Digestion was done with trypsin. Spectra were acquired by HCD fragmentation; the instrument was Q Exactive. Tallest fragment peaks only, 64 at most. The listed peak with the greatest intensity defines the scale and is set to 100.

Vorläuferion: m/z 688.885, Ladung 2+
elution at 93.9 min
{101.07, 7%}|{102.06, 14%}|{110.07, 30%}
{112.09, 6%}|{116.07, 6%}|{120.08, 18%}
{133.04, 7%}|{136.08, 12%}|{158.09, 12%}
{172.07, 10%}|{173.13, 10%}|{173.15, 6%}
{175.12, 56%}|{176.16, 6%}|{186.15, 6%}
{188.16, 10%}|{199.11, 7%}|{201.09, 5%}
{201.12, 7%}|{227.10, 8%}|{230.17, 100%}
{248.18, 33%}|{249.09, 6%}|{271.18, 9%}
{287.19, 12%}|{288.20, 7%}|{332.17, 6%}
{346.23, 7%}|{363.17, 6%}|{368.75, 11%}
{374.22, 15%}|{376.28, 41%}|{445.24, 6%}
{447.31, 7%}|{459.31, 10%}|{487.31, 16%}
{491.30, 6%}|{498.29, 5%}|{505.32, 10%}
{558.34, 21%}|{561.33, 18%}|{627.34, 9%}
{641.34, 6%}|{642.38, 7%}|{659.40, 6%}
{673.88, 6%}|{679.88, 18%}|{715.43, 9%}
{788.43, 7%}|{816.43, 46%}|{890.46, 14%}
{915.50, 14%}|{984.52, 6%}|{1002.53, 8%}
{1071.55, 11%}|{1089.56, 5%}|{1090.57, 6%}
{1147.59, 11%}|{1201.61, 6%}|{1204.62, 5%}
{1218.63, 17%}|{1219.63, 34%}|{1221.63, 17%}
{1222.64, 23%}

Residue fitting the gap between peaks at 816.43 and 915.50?
Measured gap 99.07 versus residue mass 99.07: a match to valine (V).

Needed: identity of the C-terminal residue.
That is arginine (R).

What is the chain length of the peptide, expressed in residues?
Residue count: 11.

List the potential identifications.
{"(tmt)-GSIAEEVSSIR": "99%"}

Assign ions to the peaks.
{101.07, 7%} [?]|{102.06, 14%} [imm(E)]|{110.07, 30%} [?]
{112.09, 6%} [imm(R-NH3)]|{116.07, 6%} [?]|{120.08, 18%} [?]
{133.04, 7%} [?]|{136.08, 12%} [?]|{158.09, 12%} [y1-NH3]
{172.07, 10%} [?]|{173.13, 10%} [?]|{173.15, 6%} [?]
{175.12, 56%} [y1]|{176.16, 6%} [?]|{186.15, 6%} [?]
{188.16, 10%} [?]|{199.11, 7%} [?]|{201.09, 5%} [?]
{201.12, 7%} [?]|{227.10, 8%} [?]|{230.17, 100%} [tag ion]
{248.18, 33%} [?]|{249.09, 6%} [?]|{271.18, 9%} [y2-NH3]
{287.19, 12%} [b1]|{288.20, 7%} [y2]|{332.17, 6%} [?]
{346.23, 7%} [a2]|{363.17, 6%} [?]|{368.75, 11%} [?]
{374.22, 15%} [b2]|{376.28, 41%} [?]|{445.24, 6%} [y4-NH3]
{447.31, 7%} [?]|{459.31, 10%} [a3]|{487.31, 16%} [b3]
{491.30, 6%} [?]|{498.29, 5%} [?]|{505.32, 10%} [?]
{558.34, 21%} [b4]|{561.33, 18%} [y5]|{627.34, 9%} [?]
{641.34, 6%} [?]|{642.38, 7%} [?]|{659.40, 6%} [?]
{673.88, 6%} [?]|{679.88, 18%} [precursor-H2O^2+]|{715.43, 9%} [?]
{788.43, 7%} [a6]|{816.43, 46%} [b6]|{890.46, 14%} [y8]
{915.50, 14%} [b7]|{984.52, 6%} [b8-H2O]|{1002.53, 8%} [b8]
{1071.55, 11%} [b9-H2O]|{1089.56, 5%} [b9]|{1090.57, 6%} [y10]
{1147.59, 11%} [?]|{1201.61, 6%} [?]|{1204.62, 5%} [?]
{1218.63, 17%} [?]|{1219.63, 34%} [?]|{1221.63, 17%} [?]
{1222.64, 23%} [?]

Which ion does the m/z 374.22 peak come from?
The peak at m/z 374.22 is the ion b2, which here means the first 2 residues (GS), charge 1+.

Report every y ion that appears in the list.
y1, y2, y5, y8 and y10.

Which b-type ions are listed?
b1, b2, b3, b4, b6, b7, b8 and b9.